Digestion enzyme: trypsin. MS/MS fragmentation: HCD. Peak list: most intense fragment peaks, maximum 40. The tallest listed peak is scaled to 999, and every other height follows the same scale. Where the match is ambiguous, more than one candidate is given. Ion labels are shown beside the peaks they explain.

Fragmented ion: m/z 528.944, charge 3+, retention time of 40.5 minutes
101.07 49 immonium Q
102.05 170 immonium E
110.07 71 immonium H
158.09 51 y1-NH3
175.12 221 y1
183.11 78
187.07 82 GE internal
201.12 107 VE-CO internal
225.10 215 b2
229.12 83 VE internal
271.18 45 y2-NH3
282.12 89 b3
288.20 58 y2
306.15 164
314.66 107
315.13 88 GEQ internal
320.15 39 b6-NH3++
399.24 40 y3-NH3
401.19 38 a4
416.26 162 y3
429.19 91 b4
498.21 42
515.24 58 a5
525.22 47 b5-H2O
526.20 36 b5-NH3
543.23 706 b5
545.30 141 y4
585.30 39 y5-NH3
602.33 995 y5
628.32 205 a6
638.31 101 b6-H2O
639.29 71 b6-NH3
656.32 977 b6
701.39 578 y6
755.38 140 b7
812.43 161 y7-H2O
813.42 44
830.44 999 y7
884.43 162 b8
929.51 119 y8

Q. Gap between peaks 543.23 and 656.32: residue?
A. The gap amounts to 113.09; the matching residue is leucine or isoleucine (L/I) at residue mass 113.08.

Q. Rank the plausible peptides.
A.
1. SHGFNIVEVGEQIR (prob. 99%)

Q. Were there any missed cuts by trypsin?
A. The peptide contains none.

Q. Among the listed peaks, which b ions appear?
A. b2, b3, b4, b5, b6, b7 and b8.

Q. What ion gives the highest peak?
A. You are looking at y7 at m/z 830.44, which corresponds to the last 7 residues (EVGEQIR), charge 1+.